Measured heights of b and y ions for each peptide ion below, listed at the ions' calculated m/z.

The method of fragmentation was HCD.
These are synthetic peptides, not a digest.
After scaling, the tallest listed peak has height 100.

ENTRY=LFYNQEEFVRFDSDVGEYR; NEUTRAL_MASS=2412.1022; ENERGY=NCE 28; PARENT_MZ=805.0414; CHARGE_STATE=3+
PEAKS
175.119 Th / 2 y1
261.160 Th / 33 b2
338.182 Th / 6 y2
424.223 Th / 4 b3
524.246 Th / 5 y4
538.266 Th / 2 b4
622.289 Th / 12 y10(2+)
623.315 Th / 11 y5
663.828 Th / 1 b10(2+)
666.325 Th / 3 b5
671.823 Th / 6 y11(2+)
738.342 Th / 3 y6
745.357 Th / 14 y12(2+)
795.367 Th / 3 b6
809.878 Th / 18 y13(2+)
825.374 Th / 9 y7
874.400 Th / 31 y14(2+)
938.429 Th / 25 y15(2+)
940.401 Th / 2 y8
995.451 Th / 57 y16(2+)
1076.982 Th / 100 y17(2+)
1087.469 Th / 2 y9
1150.516 Th / 12 y18(2+)
//

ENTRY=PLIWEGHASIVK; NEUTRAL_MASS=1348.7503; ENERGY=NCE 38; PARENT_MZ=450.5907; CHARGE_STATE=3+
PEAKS
147.113 Th / 68 y1
211.144 Th / 100 b2
246.181 Th / 27 y2
324.228 Th / 17 b3
327.700 Th / 9 y6(2+)
356.211 Th / 8 y7(2+)
359.265 Th / 3 y3
417.219 Th / 19 b7(2+)
420.732 Th / 3 y8(2+)
446.297 Th / 20 y4
452.737 Th / 10 b8(2+)
496.253 Th / 12 b9(2+)
513.772 Th / 16 y9(2+)
517.334 Th / 25 y5
654.393 Th / 8 y6
696.372 Th / 3 b6
711.415 Th / 35 y7
840.457 Th / 39 y8
991.500 Th / 3 b9
1026.537 Th / 27 y9
1139.621 Th / 3 y10
//

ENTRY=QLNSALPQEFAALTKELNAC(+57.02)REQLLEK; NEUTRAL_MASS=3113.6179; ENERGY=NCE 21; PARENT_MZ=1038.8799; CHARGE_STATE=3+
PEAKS
242.150 Th / 12 b2
356.193 Th / 4 b3
443.225 Th / 3 b4
514.262 Th / 13 b5
627.346 Th / 24 b6
866.457 Th / 2 y14(2+)
958.517 Th / 9 y16(2+)
994.036 Th / 2 y17(2+)
1132.091 Th / 3 y19(2+)
1244.647 Th / 100 y21(2+)
1301.189 Th / 24 y22(2+)
1336.707 Th / 7 y23(2+)
1380.224 Th / 9 y24(2+)
1437.245 Th / 20 y25(2+)
//

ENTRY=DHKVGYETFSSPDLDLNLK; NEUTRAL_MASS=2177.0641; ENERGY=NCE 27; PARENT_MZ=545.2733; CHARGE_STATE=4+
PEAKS
147.113 Th / 6 y1
253.093 Th / 13 b2
260.197 Th / 6 y2
301.679 Th / 1 y5(2+)
358.221 Th / 10 y6(2+)
374.240 Th / 13 y3
381.188 Th / 3 b3
388.849 Th / 1 b10(3+)
415.196 Th / 2 b7(2+)
450.210 Th / 1 b12(3+)
464.261 Th / 100 y8(2+)
465.719 Th / 9 b8(2+)
480.257 Th / 5 b4
487.324 Th / 38 y4
507.777 Th / 4 y9(2+)
537.278 Th / 2 b5
539.254 Th / 14 b9(2+)
582.770 Th / 16 b10(2+)
602.351 Th / 92 y5
626.286 Th / 36 b11(2+)
674.812 Th / 2 b12(2+)
700.341 Th / 3 b6
715.435 Th / 52 y6
732.326 Th / 54 b13(2+)
788.868 Th / 1 b14(2+)
829.384 Th / 5 b7
830.462 Th / 39 y7
846.381 Th / 4 b15(2+)
927.515 Th / 18 y8
930.432 Th / 4 b8
1014.547 Th / 1 y9
1077.500 Th / 3 b9
1164.532 Th / 2 b10
1251.564 Th / 1 b11
//

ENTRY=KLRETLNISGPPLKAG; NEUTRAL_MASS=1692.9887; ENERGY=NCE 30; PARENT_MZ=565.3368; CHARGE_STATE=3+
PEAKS
147.076 Th / 11 y2
242.186 Th / 6 b2
243.158 Th / 1 y5(2+)
275.171 Th / 22 y3
291.684 Th / 53 y6(2+)
314.692 Th / 2 b5(2+)
320.195 Th / 6 y7(2+)
363.711 Th / 5 y8(2+)
371.235 Th / 12 b6(2+)
388.255 Th / 2 y4
398.287 Th / 2 b3
420.253 Th / 23 y9(2+)
428.256 Th / 68 b7(2+)
477.274 Th / 2 y10(2+)
484.798 Th / 58 b8(2+)
485.308 Th / 61 y5
528.314 Th / 32 b9(2+)
556.825 Th / 46 b10(2+)
582.361 Th / 72 y6
605.351 Th / 23 b11(2+)
628.378 Th / 4 b5
639.382 Th / 57 y7
653.878 Th / 18 b12(2+)
710.420 Th / 34 b13(2+)
726.414 Th / 100 y8
726.912 Th / 2 y14(2+)
741.462 Th / 12 b6
774.467 Th / 6 b14(2+)
783.454 Th / 4 y15(2+)
839.499 Th / 15 y9
855.505 Th / 55 b7
953.541 Th / 5 y10
968.589 Th / 10 b8
1055.621 Th / 6 b9
1112.642 Th / 14 b10
//

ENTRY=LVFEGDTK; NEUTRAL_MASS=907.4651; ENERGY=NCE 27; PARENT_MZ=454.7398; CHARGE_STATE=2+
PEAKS
147.113 Th / 9 y1
213.160 Th / 29 b2
248.160 Th / 14 y2
348.664 Th / 7 y6(2+)
420.209 Th / 13 y4
549.251 Th / 10 y5
696.320 Th / 100 y6
795.388 Th / 16 y7
//

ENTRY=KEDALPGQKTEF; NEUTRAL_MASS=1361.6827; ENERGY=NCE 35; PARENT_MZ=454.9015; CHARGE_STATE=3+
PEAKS
166.086 Th / 61 y1
258.145 Th / 32 b2
279.150 Th / 5 b5(2+)
295.129 Th / 2 y2
373.172 Th / 25 b3
396.177 Th / 3 y3
403.706 Th / 76 y7(2+)
444.209 Th / 100 b4
524.271 Th / 26 y4
534.788 Th / 2 b10(2+)
557.293 Th / 74 b5
599.309 Th / 3 b11(2+)
652.330 Th / 7 y5
709.352 Th / 38 y6
711.367 Th / 3 b7
806.404 Th / 40 y7
839.426 Th / 3 b8
//

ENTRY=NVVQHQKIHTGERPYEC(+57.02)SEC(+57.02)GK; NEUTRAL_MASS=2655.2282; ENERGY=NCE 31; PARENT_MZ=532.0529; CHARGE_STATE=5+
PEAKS
147.113 Th / 22 y1
204.134 Th / 25 y2
214.119 Th / 27 b2
364.165 Th / 69 y3
441.246 Th / 6 b4
493.208 Th / 26 y4
570.572 Th / 20 y14(3+)
580.240 Th / 31 y5
650.965 Th / 10 y16(3+)
693.651 Th / 15 y17(3+)
736.301 Th / 41 y12(2+)
739.337 Th / 100 y18(3+)
786.825 Th / 42 y13(2+)
818.374 Th / 20 b20(3+)
855.354 Th / 24 y14(2+)
//

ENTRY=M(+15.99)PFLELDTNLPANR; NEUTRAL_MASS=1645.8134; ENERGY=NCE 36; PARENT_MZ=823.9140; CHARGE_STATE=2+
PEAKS
175.119 Th / 33 y1
245.095 Th / 54 b2
289.162 Th / 7 y2
360.199 Th / 6 y3
392.164 Th / 44 b3
457.252 Th / 85 y4
505.248 Th / 10 b4
634.291 Th / 5 b5
684.379 Th / 19 y6
785.426 Th / 100 y7
900.453 Th / 55 y8
1013.537 Th / 60 y9
1142.580 Th / 75 y10
1255.664 Th / 63 y11
1402.733 Th / 20 y12
1499.785 Th / 6 y13
//

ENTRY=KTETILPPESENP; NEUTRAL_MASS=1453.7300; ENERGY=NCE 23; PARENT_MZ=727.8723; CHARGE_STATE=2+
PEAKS
116.071 Th / 24 y1
230.114 Th / 8 y2
359.156 Th / 8 y3
573.324 Th / 9 b5
670.341 Th / 12 b12(2+)
672.284 Th / 6 y6
686.408 Th / 100 b6
769.336 Th / 95 y7
783.461 Th / 5 b7
882.420 Th / 9 y8
1009.556 Th / 6 b9
1225.631 Th / 6 b11
1339.674 Th / 10 b12
//

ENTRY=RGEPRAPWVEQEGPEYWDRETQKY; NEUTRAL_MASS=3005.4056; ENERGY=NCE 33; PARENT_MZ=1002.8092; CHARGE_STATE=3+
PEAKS
214.130 Th / 5 b2
298.667 Th / 45 b5(2+)
310.176 Th / 16 y2
334.185 Th / 12 b6(2+)
343.172 Th / 100 b3
475.751 Th / 6 b8(2+)
525.286 Th / 13 b9(2+)
589.807 Th / 55 b10(2+)
596.326 Th / 8 b5
653.836 Th / 15 b11(2+)
718.357 Th / 64 b12(2+)
746.868 Th / 24 b13(2+)
786.360 Th / 10 y12(2+)
824.426 Th / 56 y6
859.916 Th / 48 b15(2+)
939.453 Th / 6 y7
941.448 Th / 15 b16(2+)
1034.487 Th / 9 b17(2+)
1092.001 Th / 66 b18(2+)
1125.532 Th / 15 y8
1170.532 Th / 7 y18(2+)
1288.596 Th / 14 y9
1332.628 Th / 51 y21(2+)
1425.660 Th / 9 y23(2+)
1514.691 Th / 13 y11
1571.713 Th / 21 y12
//

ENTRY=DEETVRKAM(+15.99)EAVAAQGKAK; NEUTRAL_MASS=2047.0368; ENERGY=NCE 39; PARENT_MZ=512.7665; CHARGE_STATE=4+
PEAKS
147.113 Th / 100 y1
218.150 Th / 37 y2
245.077 Th / 66 b2
301.685 Th / 6 y6(2+)
346.245 Th / 8 y3
374.119 Th / 11 b3
403.266 Th / 70 y4
531.325 Th / 27 y5
602.362 Th / 29 y6
638.796 Th / 17 b11(2+)
673.399 Th / 33 y7
688.330 Th / 9 b12(2+)
772.468 Th / 11 y8
//

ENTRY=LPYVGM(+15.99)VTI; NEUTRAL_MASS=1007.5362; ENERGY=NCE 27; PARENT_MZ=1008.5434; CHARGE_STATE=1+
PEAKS
211.144 Th / 19 b2
374.207 Th / 45 b3
473.276 Th / 29 b4
530.297 Th / 26 b5
677.333 Th / 50 b6
776.401 Th / 100 b7
877.449 Th / 51 b8
//